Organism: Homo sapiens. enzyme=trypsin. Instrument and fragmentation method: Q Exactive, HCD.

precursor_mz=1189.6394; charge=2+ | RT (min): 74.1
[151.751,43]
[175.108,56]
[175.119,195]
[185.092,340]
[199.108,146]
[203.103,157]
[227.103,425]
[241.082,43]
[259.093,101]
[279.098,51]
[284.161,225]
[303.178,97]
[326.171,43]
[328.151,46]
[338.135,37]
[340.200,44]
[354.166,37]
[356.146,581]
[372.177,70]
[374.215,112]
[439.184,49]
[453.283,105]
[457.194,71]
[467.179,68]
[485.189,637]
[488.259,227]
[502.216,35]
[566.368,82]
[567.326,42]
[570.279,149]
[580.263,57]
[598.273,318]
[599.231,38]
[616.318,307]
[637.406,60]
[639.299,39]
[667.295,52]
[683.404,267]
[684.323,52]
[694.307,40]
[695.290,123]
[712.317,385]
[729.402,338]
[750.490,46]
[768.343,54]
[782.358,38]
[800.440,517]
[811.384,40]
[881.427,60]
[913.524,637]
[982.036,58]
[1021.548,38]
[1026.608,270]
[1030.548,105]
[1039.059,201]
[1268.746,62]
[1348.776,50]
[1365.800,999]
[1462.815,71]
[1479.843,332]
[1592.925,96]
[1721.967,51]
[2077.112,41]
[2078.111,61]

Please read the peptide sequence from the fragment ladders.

With a charge of 2+, the precursor at m/z 1189.6394 amounts to 2377.264 Da as a neutral molecule.

Series: y; read from: C-terminus; start: water plus a proton (19.018):
y1 175.119: +156.101 = R
y2 303.178: +128.059 = Q
y3 374.215: +71.037 = A
y4 488.259: +114.044 = N
y5 616.318: +128.059 = Q
y6 729.402: +113.084 = L/I
y7 800.440: +71.038 = A
y8 913.524: +113.084 = L/I
y9 1026.608: +113.084 = L/I
y? 1268.746: +242.138 = a gap that could be E + L/I, or K + N
y? 1365.800: +97.054 = P
y? 1479.843: +114.043 = N
y? 1592.925: +113.082 = L/I
y? 1721.967: +129.042 = E
y? 2077.112: +355.145 = unidentified residues
Subtracting the last y ion from MH+: 301.16 = unidentified residues

Together the steps give [gap 301.16][gap 355.145]ELNP[gap 242.138]LLALQNAQR, with each open stretch written as its mass. I and L are not distinguished.

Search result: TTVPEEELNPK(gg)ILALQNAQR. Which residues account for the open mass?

301.16: TTV, 301.164 by calculation
355.145: PEE, 355.138 by calculation
242.138: K(gg), 242.138 by calculation
Its calculated mass is 2377.260 Da, and the precursor gives 2377.264.

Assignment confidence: 99%
Identified fragments: 175.11: a2, 175.12: y1, 185.09: b2-H2O, 199.11: internal PE-CO, 203.10: b2, 227.10: internal PE, 241.08: internal EE-H2O, 259.09: internal EE, 284.16: b3-H2O, 303.18: y2, 326.17: internal VPE, 338.14: internal PEE-H2O, 340.20: internal PK(gg), 354.17: internal EEL-H2O, 356.15: internal PEE, 372.18: internal EEL, 374.22: y3, 453.28: internal PK(gg)I, 485.19: internal PEEE, 488.26: y4, 566.37: internal PK(gg)IL, 567.33: internal LNPK(gg), 598.27: internal PEEEL, 616.32: y5, 637.41: internal PK(gg)ILA, 639.30: b6-H2O, 683.40: y11++, 712.32: internal PEEELN, 729.40: y6, 750.49: internal PK(gg)ILAL, 768.34: b7-H2O, 800.44: y7, 881.43: b8-H2O, 913.52: y8, 1026.61: y9, 1030.55: y17-NH3++, 1039.06: y17++, 1268.75: y10, 1348.78: y11-NH3, 1365.80: y11, 1462.82: y12-NH3, 1479.84: y12, 1592.93: y13, 1721.97: y14, 2077.11: y17, 2078.11: y17 M+1